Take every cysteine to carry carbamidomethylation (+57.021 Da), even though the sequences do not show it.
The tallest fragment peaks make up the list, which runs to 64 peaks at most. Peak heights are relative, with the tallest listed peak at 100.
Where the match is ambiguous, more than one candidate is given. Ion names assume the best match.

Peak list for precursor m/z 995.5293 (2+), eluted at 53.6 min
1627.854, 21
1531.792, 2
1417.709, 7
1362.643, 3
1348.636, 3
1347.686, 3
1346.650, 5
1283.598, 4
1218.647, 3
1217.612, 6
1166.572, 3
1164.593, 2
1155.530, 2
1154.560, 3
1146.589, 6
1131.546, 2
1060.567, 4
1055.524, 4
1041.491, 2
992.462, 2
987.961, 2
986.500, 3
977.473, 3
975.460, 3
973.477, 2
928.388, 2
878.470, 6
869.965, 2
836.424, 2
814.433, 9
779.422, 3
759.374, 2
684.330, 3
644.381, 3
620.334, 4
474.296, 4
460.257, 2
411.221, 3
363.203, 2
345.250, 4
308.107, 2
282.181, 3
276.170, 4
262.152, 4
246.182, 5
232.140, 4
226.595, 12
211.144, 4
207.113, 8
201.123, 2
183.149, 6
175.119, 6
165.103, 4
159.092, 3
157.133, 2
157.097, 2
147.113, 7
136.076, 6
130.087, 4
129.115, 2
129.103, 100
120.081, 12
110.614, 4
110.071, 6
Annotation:
129.103  y1-H2O
1627.854  y15
120.081  imm F
814.433  y15^2
207.113  a2
147.113  y1
1417.709  y13
1217.612  y11
878.470  y16^2
1146.589  y10
246.182  y2
1346.650  y12
345.250  y3
474.296  y4
130.087  y1-NH3
282.181  int PLA
644.381  b6
986.500  prec-H2O^2
460.257  b4
363.203  b3
869.965  y16-NH3^2
First choice: SFKPLAEASDEDLIEVVK [0.99]
Chemical formula: C89H144N20O31 | Mass error: +6.7 ppm | Cleavage: one end was not made by the enzyme | Order not fixed by the main ion series: S1-F2, S9-I14

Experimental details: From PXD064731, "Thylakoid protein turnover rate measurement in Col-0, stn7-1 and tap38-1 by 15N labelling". The origin of the sample is Arabidopsis thaliana. Conditions of this sample: strain: Col-0; genotype: wild type; treatment: 15N metabolic labelling. The digesting enzyme was trypsin. For these measurements the instrument was Orbitrap Exploris 240 and fragmentation was done by HCD.